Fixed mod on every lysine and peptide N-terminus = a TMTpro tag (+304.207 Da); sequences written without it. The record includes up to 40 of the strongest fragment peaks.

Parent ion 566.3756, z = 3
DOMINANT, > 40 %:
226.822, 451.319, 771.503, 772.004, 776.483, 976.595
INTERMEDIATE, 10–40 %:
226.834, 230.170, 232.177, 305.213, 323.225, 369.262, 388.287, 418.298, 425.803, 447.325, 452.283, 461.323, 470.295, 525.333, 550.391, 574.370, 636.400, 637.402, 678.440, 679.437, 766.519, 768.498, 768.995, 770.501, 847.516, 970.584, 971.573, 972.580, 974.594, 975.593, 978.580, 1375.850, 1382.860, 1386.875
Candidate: KLAPEVK
ID confidence: confident, 99%
Mods: only the fixed ones
Elemental formula: C60[13C]21H140N12[15N]6O19
Calculated monoisotopic mass: 1696.1069 Da
Error: -1.1 ppm
Intensity explained: 29%
Bonds covered: 6 of 6
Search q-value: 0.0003
Precursor neutral mass: 1696.105 Da
Order taken from the database: none
Assignments: 305.213 (whole tag), 369.262 (b1 2+), 425.803 (b2 2+), 451.319 (y1), 461.323 (b3 2+), 550.391 (y2), 574.370 (b5 2+), 679.437 (y3), 776.483 (y4), 847.516 (y5)

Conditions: Protein digestion was performed with trypsin. Measured on Orbitrap Fusion Lumos.